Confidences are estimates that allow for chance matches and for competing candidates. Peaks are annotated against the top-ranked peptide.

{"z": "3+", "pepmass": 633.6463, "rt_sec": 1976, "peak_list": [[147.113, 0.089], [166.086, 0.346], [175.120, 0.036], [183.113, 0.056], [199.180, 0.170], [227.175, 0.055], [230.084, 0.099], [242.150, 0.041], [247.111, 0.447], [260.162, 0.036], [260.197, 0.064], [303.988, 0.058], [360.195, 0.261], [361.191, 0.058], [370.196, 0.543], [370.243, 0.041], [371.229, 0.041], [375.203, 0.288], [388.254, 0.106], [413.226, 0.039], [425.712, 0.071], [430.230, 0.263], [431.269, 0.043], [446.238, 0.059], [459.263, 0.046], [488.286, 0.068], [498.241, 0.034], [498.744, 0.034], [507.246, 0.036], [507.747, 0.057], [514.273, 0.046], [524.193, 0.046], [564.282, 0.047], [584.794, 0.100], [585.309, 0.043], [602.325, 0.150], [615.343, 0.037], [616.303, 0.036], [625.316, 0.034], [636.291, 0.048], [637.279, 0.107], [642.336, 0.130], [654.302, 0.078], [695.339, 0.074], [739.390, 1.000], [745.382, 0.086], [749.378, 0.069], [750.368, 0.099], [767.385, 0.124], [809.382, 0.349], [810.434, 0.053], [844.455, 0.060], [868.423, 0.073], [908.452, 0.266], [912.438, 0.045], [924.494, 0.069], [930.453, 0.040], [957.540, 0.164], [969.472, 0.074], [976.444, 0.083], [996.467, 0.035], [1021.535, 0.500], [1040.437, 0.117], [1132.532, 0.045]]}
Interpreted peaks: {"175.12": "y1", "361.19": "y7-H2O++", "370.20": "y7++", "413.23": "y3", "425.71": "y8-H2O++", "507.25": "b8-H2O++", "507.75": "b8-NH3++", "514.27": "y4", "524.19": "b4-NH3", "585.31": "y5", "625.32": "y6-NH3", "636.29": "b5-H2O", "637.28": "b5-NH3", "642.34": "y6", "654.30": "b5", "739.39": "y7", "749.38": "b6-H2O", "750.37": "b6-NH3", "767.39": "b6", "868.42": "y8", "912.44": "b7-H2O", "930.45": "b7", "969.47": "y9", "1132.53": "y10"}
Likeliest peptide: QHM(+15.99)QLLYTEPGATHTR (high, 99%)
PTMs: oxidation on M3; Elemental formula: C81H127N25O26S; Bonds covered: 10 of 15; Protein match: Collagen type XVIII alpha 1 chain (COL18A1, F1N6W9); Position in protein: 566-581; Organism: Bos taurus; Observed mass: 1897.917 Da; Residues whose order the peaks leave open: Q1-L5, H14-T15

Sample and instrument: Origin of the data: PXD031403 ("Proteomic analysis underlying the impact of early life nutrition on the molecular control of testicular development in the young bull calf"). Sample origin: Bos taurus. Sample conditions: material: testes parenchyma. Protein cleavage by trypsin. Which instrument and fragmentation? Q Exactive and HCD.